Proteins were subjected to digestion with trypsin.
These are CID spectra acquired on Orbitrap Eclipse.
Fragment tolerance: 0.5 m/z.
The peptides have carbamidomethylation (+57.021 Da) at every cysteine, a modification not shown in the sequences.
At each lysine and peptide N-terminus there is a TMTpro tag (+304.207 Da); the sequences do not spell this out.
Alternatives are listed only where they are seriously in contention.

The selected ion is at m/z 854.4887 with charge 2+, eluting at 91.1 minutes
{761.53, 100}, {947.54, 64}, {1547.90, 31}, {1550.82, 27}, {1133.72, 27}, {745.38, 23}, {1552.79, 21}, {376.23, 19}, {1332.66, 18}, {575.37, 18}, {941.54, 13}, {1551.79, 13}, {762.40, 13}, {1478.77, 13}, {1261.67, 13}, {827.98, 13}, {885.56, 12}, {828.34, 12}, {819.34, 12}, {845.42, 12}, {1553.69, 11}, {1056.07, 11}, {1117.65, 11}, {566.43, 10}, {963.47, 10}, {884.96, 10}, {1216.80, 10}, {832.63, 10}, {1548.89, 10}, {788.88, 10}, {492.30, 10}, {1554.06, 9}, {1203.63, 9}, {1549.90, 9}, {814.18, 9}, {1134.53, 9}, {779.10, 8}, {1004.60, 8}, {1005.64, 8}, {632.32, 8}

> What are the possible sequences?
1. AAQGISDGIVGFLR (confident)

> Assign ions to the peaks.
{"b_1": 376.23, "y_4": 492.30, "b_3": 575.37, "b_4": 632.32, "b_5": 745.38, "y_7": 761.53, "y_7 isotope": 762.40, "b_6": 832.63, "p-H2O++": 845.42, "b_7": 947.54, "y_9": 963.47, "b_8": 1004.60, "b_9": 1117.65, "y_11": 1133.72, "y_11 isotope": 1134.53, "b_10": 1216.80, "y_12": 1261.67, "y_13": 1332.66}

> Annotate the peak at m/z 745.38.
For m/z 745.38, the assignment is b_5: the first 5 residues (AAQGI), charge 1+.

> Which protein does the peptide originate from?
MurNAc-LAA domain-containing protein (KY5_2376, A0A291Q7I6), residues 329 to 342.